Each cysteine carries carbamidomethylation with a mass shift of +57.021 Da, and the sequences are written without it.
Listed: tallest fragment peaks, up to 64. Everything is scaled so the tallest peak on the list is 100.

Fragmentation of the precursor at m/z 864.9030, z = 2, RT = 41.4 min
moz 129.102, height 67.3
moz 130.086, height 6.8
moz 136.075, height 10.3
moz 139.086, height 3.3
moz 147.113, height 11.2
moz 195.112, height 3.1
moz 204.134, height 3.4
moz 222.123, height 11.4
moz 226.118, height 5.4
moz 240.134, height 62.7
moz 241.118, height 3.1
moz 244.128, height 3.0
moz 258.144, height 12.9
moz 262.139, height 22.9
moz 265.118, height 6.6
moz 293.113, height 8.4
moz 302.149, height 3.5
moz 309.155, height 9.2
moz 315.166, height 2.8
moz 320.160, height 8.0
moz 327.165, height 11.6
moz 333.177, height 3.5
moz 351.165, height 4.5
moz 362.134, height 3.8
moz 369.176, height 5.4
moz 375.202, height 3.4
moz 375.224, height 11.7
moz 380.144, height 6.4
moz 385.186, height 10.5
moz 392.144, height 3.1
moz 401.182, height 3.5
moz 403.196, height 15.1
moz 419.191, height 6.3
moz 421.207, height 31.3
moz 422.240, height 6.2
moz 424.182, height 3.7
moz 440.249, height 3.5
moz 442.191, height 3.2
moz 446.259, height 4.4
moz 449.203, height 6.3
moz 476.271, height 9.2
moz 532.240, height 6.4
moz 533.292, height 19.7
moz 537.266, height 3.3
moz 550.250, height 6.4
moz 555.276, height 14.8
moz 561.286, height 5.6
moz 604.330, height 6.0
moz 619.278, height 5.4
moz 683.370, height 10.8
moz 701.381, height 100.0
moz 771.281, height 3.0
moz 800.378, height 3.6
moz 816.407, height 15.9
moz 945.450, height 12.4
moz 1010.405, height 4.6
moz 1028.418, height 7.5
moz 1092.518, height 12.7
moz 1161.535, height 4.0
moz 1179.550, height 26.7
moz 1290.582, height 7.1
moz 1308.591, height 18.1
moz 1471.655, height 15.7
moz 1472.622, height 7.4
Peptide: EKYESFEDPAGTIDK (99%)
Mods: none
Chemical formula: C76H113N17O29
Error: +1.4 ppm
Intensity explained: 82%
Bond coverage: 14 of 14
From protein: Neurobeachin-like protein 2 (NBEAL2, Q6ZNJ1)
Location: 2139-2153
Protein's organism: Homo sapiens
Residues the ladder does not order: none
Peak assignments: 129.10 [y1-H2O]; 130.09 [y1-NH3]; 136.08 [immonium Y]; 147.11 [y1]; 226.12 [internal PAG]; 240.13 [b2-H2O]; 241.12 [b2-NH3]; 244.13 [y2-H2O]; 258.14 [b2]; 262.14 [y2]; 265.12 [internal YE-CO]; 293.11 [internal YE]; 327.17 [internal PAGT]; 362.13 [internal YES-H2O]; 375.22 [y3]; 380.14 [internal YES]; 392.14 [internal FED]; 403.20 [b3-H2O]; 421.21 [b3]; 440.25 [internal PAGTI]; 476.27 [y4]; 532.24 [b4-H2O]; 533.29 [y5]; 550.25 [b4]; 555.28 [internal PAGTID]; 604.33 [y6]; 683.37 [y7-H2O]; 701.38 [y7]; 800.38 [y14++]; 816.41 [y8]; 945.45 [y9]; 1010.41 [b8-H2O]; 1028.42 [b8]; 1092.52 [y10]; 1161.54 [y11-H2O]; 1179.55 [y11]; 1290.58 [y12-H2O]; 1308.59 [y12]; 1471.66 [y13]

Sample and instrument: The sample material stems from Homo sapiens. Sample details: clinical group: histologically normal; time: adult; material: CD8+ T cells; extract: basic reversed-phase peptide fractionation; method: basic reversed-phase fractionation, LTQ Orbitrap Elite; fraction: 17. The proteins were cleaved with trypsin. Ion dissociation was performed by HCD.